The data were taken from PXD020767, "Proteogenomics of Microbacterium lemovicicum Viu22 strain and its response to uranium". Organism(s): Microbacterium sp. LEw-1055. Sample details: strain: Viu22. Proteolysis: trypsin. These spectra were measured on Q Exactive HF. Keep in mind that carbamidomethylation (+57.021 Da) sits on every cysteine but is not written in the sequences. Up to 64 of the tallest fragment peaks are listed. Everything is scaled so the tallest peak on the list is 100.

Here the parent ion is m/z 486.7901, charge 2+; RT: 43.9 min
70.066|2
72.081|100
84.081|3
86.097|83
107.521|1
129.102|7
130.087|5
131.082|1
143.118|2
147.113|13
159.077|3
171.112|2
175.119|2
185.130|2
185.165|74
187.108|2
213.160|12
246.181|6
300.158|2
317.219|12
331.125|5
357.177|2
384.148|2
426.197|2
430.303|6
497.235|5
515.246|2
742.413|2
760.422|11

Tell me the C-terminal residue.
Lysine, K.

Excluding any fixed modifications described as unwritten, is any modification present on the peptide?
None.

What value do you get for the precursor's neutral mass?
It comes to 971.566 Da, via (m/z − 1.00728) × 2.

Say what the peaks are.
{"147.11": "y1", "246.18": "y2", "317.22": "y3", "430.30": "y4", "760.42": "y8", "213.16": "b2", "129.10": "y1-H2O", "130.09": "y1-NH3", "742.41": "y8-H2O", "185.17": "a2", "131.08": "int GT-CO", "143.12": "int LG-CO", "159.08": "int GT", "171.11": "int LG", "185.13": "int IA", "300.16": "int DIA", "331.13": "int GTGD", "357.18": "int GDIA", "72.08": "Imm-V", "84.08": "Imm-K-NH3", "86.10": "Imm-L/I"}

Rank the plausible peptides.
VLGTGDIAVK, secure

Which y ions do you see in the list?
y1, y2, y3, y4 and y8.

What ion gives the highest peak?
The ion Imm-V accounts for m/z 72.081: the immonium ion of valine.

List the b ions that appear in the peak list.
b2.

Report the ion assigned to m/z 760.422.
It is y8 at m/z 760.422: the last 8 residues (GTGDIAVK), charge 1+.